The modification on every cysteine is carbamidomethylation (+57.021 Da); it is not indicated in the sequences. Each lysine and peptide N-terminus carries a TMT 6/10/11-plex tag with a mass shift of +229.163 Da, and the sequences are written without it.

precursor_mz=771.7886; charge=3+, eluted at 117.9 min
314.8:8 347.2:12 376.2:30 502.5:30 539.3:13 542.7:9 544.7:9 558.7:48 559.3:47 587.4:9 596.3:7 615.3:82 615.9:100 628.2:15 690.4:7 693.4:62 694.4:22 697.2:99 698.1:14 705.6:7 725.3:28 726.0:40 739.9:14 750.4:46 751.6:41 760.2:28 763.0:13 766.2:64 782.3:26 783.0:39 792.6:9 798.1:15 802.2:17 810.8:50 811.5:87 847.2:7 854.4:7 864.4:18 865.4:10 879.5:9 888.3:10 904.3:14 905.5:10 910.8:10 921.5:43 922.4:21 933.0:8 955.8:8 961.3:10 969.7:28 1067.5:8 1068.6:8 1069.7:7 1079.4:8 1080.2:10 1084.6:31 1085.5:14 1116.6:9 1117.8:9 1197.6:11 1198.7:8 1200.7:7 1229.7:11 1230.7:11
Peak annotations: 376.2: y1, 539.3: y2, 596.3: y3, 693.4: y4, 347.2: y4 2+, 750.4: y5, 864.4: y6, 921.5: y7, 1084.6: y8, 542.7: y8 2+, 1197.6: y9, 587.4: b1, 502.5: b5 2+, 1116.6: b6, 558.7: b6 2+, 1229.7: b7, 615.3: b7 2+, 697.2: b8 2+, 725.3: b9 2+, 782.3: b10 2+, 810.8: b11 2+, 888.3: b13 2+, 969.7: b14 2+, 1067.5: y8-NH3, 879.5: b13-NH3 2+ or b13-H2O 2+, 694.4: y4 isotope, 865.4: y6 isotope, 922.4: y7 isotope, 1085.5: y8 isotope, 1198.7: y9 isotope, 1230.7: b7 isotope
Call: KPFTAILYGNGPGYK
Posterior probability: 0.99
Modifications: only the fixed ones; Elemental formula: C102[13C]12H176N21[15N]3O26; Calculated mass: 2312.3501 Da; Precursor mass error: -2.7 ppm; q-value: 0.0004; From protein: Alkaline phosphatase, tissue-nonspecific isozyme (ALPL, P05186); Location: 408-422; Stretches of unproven order: P2-A5

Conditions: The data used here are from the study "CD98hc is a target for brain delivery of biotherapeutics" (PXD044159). This one is from Homo sapiens. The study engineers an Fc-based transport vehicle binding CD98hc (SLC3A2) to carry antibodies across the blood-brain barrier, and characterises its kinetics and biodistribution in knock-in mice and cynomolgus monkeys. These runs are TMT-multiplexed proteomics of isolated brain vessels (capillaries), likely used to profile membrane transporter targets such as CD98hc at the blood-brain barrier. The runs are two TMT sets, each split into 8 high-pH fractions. Digestion of the proteins employed trypsin. Precursors were fragmented using CID; instrument: Orbitrap Fusion. MS2 resolution: low (0.5 m/z tolerance).